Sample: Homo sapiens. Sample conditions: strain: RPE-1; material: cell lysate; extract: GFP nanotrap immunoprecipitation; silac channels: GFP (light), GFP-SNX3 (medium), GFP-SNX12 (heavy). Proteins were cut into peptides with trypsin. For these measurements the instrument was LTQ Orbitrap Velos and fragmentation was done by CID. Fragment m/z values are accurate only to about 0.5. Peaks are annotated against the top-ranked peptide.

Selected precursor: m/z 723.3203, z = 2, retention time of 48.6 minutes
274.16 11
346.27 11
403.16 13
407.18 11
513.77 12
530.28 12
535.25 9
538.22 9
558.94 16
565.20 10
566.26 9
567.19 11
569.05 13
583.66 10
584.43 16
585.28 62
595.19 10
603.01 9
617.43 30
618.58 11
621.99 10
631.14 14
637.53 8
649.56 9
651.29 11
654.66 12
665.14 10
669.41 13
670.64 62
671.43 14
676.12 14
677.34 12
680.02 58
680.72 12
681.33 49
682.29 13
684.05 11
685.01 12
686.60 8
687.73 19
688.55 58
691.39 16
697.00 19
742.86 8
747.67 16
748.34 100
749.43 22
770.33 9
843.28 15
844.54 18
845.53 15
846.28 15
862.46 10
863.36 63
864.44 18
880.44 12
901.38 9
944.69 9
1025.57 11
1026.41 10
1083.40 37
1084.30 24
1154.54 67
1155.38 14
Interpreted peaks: 585.28 (y5), 748.34 (y6 +Y), 863.36 (y7 +D), 1026.41 (y8 +Y), 513.77 (y8²⁺), 1083.40 (y9 +G), 1154.54 (y10 +A), 274.16 (b2-H2O), 403.16 (b4-NH3), 565.20 (b5-H2O), 843.28 (b7-H2O), 749.43 (y6 iso1), 864.44 (y7 iso1), 1084.30 (y9 iso1), 1155.38 (y10 iso1)
Potential peptides:
1) QYAGYDYSQQGR(+10) [0.99]
Molecular formula: C56[13C]6H86N14[15N]4O22 | Calculated monoisotopic mass: 1444.6247 Da | Precursor error: +0.9 ppm | Backbone bonds with an ion: 6 of 11 | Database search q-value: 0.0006 | Source protein: Protein YIPF5 (YIPF5, Q969M3) | Protein positions: 38-49 | Protein's organism: Homo sapiens